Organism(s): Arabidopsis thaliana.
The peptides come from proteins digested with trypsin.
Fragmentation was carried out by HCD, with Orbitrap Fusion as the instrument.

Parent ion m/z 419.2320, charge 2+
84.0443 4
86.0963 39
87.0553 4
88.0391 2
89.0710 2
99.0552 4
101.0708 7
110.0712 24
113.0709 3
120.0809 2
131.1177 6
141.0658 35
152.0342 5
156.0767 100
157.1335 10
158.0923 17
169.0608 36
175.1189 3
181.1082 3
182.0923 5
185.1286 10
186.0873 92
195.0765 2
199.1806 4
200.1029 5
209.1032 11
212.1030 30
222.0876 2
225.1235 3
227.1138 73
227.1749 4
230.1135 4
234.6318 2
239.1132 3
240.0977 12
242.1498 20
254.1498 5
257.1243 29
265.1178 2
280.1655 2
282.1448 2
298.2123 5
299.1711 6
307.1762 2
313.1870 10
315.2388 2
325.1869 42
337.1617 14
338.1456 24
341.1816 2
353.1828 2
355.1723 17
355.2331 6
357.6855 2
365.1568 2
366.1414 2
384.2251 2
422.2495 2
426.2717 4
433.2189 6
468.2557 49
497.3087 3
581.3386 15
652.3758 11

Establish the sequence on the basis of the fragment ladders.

The precursor at m/z 419.2320 with charge 2+ has a neutral mass of 836.449 Da.

From a start of water plus a proton (19.018), the y ions read from the C-terminal end:
y1 156.0767: +137.0589 = H
y2 227.1138: +71.0371 = A
y3 355.1723: +128.0585 = Q
y4 468.2557: +113.0834 = L/I
y5 581.3386: +113.0829 = L/I
y6 652.3758: +71.0372 = A
MH+ minus the last y ion: 185.08 = possibly A + N, or G + Q

For the b series, read from the N-terminus and start from a proton (1.007):
b2 186.0873: +185.0800 = possibly A + N, or G + Q
b3 257.1243: +71.0370 = A

Reading, N- to C-terminus: (185.0800 Da)ALLQAH (unresolved stretches are given as masses). Leu and Ile weigh the same, so both are written L.

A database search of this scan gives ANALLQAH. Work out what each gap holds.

185.0800: AN, 185.080 by calculation
Peptide mass: 836.450 Da (calculated).

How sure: 99%
Fragment ions: 156.0767 (y1), 186.0873 (b2), 227.1138 (y2), 468.2557 (y4), 86.0963 (imm. L/I), 169.0608 (b2-NH3), 257.1243 (b3), 110.0712 (imm. H), 338.1456 (y3-NH3), 242.1498 (internal-LQ), 355.1723 (y3), 158.0923 (a2), 581.3386 (y5), 337.1617 (y3-H2O), 240.0977 (b3-NH3), 209.1032 (y2-H2O), 652.3758 (y6), 157.1335 (internal-AL-CO), 185.1286 (internal-AL), 313.1870 (internal-LQA), 101.0708 (imm. Q), 355.2331 (internal-LLQ), 299.1711 (internal-NAL), 200.1029 (internal-QA), 298.2123 (internal-ALL), 426.2717 (internal-ALLQ), 227.1749 (internal-LL), 199.1806 (internal-LL-CO), 84.0443 (imm. Q-NH3), 87.0553 (imm. N), 239.1132 (b3-H2O), 234.6318 (y4^2), 353.1828 (b4-NH3)